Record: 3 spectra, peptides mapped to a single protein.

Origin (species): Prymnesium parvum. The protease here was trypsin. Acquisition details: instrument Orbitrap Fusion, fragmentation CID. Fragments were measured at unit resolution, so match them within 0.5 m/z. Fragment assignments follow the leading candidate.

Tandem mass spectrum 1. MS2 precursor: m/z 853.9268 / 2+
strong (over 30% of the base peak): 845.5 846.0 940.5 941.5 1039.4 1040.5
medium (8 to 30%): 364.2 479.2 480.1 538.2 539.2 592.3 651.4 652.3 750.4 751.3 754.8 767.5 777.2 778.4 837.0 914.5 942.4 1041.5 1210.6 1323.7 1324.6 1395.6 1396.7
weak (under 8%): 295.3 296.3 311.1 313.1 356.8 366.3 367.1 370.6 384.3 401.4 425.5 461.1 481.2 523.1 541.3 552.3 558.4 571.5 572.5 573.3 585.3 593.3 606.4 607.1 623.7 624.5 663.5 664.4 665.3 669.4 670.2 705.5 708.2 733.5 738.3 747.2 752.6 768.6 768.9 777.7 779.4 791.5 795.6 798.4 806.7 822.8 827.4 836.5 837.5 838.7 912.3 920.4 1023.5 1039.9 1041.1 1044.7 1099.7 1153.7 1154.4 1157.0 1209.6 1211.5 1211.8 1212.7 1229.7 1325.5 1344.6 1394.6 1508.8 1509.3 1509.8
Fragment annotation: 364.2: y3, 479.2: y4, 592.3: y5, 777.2: y7, 940.5: y8, 1039.4: y9, 1209.6: y11, 1323.7: y12, 1394.6: y13, 754.8: y14^2+, 313.1: b3, 384.3: b4, 767.5: b8, 461.1: y4-H2O, 296.3: b3-NH3, 366.3: b4-H2O, 367.1: b4-NH3, 538.2: b6-NH3, 651.4: b7-NH3, 750.4: b8-NH3, 1210.6: b12-H2O, 539.2: b6-NH3 13C, 593.3: y5 13C, 768.6: b8 13C, 1211.5: b12-H2O 13C
Putative peptide: QALANGIVYNAIDGC[+57.0215]K
Posterior probability: 0.99

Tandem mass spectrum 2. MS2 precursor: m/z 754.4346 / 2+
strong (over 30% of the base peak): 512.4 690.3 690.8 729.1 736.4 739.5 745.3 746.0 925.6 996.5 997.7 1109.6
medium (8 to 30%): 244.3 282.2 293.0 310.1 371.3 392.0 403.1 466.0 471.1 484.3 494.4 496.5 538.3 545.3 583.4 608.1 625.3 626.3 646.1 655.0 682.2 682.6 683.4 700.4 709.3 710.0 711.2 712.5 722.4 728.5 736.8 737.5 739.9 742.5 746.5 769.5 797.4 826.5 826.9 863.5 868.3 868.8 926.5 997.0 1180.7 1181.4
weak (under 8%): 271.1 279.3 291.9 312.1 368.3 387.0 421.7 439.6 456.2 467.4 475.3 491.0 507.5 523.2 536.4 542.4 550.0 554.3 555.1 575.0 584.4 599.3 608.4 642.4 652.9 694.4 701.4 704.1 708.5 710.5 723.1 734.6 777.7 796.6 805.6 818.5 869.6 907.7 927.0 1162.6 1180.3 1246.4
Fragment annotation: 625.3: y6, 769.5: y8, 925.6: y10, 996.5: y11, 1109.6: y12, 1180.7: y13, 655.0: y14^2+, 690.3: y15^2+, 512.4: b5, 583.4: b6, 739.5: b8, 826.5: b9, 608.4: y6-NH3, 494.4: b5-H2O, 722.4: b8-NH3, 371.3: a4, 484.3: a5, 745.3: precursor-H2O^2+, 584.4: b6 13C, 926.5: y10 13C
Putative peptide: KAQAIAGVSGPRPAGK
Posterior probability: 0.99

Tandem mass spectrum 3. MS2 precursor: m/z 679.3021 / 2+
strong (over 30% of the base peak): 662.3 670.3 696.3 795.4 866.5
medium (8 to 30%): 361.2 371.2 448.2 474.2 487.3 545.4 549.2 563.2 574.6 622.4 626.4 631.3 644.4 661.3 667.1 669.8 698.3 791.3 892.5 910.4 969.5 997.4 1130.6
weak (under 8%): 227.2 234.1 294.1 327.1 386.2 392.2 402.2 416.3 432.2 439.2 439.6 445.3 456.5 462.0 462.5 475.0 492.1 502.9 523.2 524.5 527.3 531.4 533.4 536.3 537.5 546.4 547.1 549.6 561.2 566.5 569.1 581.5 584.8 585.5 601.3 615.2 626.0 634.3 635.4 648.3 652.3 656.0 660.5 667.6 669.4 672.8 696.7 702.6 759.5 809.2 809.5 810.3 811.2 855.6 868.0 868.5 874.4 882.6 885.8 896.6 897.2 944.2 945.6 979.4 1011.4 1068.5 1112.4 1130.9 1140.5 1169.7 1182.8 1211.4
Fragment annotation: 448.2: y4, 549.2: y5, 696.3: y6, 795.4: y7, 866.5: y8, 1112.4: y10, 492.1: b5, 563.2: b6, 662.3: b7, 910.4: b9, 474.2: b5-H2O, 791.3: b8-H2O, 361.2: b4 or y3, 997.4: y9 or b10, 670.3: precursor-H2O^2+, 475.0: b5-H2O 13C
Putative peptide: TSGDMAVFTSGER
Posterior probability: 0.99

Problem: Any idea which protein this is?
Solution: Nucleoside-diphosphate kinase (AB1Y20_013853, A0AB34IGK2).

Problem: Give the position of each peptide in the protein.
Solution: KAQAIAGVSGPRPAGK (221-236), QALANGIVYNAIDGCK (323-338), TSGDMAVFTSGER (387-399).

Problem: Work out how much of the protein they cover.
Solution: A total of 45 of 413 residues (11%).